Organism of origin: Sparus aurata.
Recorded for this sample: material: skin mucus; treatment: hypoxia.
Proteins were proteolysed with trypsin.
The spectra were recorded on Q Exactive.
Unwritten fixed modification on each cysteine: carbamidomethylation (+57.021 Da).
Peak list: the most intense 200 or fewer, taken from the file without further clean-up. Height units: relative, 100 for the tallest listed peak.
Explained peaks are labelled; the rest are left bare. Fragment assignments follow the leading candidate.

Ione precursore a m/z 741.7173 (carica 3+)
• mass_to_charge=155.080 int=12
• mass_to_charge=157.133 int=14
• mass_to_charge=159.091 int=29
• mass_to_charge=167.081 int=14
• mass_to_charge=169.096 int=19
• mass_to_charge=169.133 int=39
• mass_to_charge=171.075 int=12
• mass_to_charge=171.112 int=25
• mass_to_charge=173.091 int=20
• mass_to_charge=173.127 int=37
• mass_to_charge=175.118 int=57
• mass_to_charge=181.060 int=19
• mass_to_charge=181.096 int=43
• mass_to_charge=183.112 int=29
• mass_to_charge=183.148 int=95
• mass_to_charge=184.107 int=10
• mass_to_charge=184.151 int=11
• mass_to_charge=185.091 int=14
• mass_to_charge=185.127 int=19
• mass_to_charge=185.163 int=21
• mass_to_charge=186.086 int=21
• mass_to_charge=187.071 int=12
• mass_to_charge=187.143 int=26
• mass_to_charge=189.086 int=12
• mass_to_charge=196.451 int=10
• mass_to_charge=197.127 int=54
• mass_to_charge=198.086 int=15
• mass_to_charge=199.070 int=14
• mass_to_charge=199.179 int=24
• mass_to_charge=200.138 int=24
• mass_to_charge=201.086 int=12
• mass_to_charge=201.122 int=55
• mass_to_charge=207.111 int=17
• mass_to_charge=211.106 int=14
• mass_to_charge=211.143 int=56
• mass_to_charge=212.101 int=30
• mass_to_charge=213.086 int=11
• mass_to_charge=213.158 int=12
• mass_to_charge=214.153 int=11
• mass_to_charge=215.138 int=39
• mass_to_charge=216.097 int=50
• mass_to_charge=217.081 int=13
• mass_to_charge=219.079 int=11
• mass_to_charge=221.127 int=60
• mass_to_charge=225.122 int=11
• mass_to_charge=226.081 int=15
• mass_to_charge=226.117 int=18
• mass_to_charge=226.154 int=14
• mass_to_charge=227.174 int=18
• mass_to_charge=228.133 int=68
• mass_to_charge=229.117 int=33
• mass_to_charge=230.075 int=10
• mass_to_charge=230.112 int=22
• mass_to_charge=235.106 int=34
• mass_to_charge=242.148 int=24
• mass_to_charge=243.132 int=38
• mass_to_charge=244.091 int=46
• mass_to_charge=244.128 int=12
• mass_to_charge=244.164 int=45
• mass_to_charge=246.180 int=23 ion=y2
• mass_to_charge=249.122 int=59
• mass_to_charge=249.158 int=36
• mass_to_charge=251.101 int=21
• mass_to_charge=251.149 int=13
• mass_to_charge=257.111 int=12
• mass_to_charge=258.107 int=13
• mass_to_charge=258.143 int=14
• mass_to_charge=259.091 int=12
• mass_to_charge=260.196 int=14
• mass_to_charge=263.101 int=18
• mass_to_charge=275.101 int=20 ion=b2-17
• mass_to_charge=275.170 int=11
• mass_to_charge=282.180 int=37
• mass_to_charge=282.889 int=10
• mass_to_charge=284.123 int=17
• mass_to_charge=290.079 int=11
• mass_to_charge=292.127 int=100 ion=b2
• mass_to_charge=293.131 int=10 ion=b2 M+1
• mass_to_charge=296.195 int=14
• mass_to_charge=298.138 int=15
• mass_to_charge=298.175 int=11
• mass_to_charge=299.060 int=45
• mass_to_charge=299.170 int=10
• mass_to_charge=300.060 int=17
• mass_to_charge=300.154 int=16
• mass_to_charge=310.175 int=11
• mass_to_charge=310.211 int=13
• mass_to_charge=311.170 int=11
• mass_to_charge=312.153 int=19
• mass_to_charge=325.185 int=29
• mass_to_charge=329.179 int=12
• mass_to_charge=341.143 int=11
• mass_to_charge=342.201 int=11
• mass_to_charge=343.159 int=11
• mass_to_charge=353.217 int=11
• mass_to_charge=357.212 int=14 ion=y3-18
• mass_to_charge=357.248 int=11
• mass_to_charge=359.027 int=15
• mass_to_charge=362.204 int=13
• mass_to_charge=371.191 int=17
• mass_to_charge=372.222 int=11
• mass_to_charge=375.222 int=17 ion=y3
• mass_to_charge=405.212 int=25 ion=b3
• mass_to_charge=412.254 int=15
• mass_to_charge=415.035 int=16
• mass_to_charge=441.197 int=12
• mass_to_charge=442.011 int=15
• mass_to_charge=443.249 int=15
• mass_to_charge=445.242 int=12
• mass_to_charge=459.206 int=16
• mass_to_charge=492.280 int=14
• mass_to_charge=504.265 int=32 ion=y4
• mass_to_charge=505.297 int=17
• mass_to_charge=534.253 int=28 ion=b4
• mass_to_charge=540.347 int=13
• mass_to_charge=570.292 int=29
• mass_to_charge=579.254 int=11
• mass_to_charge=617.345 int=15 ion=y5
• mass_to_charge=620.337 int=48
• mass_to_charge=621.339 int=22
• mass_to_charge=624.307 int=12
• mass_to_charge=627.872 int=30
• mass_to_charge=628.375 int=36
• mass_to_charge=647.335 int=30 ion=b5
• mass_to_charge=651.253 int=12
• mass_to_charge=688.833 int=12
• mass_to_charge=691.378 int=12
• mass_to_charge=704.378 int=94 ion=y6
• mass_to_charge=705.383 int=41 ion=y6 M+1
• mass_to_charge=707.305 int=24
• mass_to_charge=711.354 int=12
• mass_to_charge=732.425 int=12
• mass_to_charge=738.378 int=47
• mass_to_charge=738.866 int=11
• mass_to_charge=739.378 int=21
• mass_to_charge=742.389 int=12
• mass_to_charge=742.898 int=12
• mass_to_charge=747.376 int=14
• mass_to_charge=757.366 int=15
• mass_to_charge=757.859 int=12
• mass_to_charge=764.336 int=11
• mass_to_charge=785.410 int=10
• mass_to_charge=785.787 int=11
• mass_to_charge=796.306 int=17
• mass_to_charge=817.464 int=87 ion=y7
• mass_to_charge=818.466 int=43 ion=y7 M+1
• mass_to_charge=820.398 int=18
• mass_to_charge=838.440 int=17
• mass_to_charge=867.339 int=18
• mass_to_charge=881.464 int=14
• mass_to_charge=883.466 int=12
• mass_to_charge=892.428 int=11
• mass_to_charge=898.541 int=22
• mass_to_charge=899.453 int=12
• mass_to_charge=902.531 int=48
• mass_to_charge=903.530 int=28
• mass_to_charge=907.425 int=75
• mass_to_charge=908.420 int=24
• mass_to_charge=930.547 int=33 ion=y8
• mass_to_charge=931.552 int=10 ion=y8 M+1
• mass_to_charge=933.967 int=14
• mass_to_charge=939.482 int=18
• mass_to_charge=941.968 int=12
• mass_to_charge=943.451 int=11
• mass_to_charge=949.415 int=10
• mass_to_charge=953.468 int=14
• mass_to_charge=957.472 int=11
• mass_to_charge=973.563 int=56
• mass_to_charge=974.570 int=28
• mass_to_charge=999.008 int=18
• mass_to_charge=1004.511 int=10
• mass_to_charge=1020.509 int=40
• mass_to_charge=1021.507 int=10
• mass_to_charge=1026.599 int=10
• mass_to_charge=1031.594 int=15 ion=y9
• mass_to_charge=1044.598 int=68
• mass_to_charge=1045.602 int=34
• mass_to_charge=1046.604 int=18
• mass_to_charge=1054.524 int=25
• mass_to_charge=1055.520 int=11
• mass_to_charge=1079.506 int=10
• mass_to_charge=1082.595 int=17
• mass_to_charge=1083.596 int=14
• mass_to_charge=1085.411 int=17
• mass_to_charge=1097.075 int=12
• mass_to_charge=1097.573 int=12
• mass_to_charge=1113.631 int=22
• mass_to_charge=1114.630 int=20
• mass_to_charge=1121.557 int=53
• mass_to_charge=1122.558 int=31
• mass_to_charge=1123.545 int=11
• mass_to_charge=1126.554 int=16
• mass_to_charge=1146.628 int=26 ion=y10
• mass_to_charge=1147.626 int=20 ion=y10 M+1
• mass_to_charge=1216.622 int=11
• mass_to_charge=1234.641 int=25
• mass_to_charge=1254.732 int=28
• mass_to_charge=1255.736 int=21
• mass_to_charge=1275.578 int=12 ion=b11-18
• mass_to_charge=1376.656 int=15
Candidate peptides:
1) YQLELSQSQDTLLSIEEVK (prob. 99%)
Mods: none | Share of listed intensity explained: 15% | Protein match: Desmoplakin b (LOC115591463, A0A671W225) | Organism: Sparus aurata | Neutral mass: 2222.130 Da
Probable second peptide in the scan: LNPLAAGLNLSASLK (2+), giving b2 228.13, y2 260.20, b3 325.19, y5 505.30, y7 732.43, y9 902.53, y10 973.56, y11 1044.60, y13 1254.73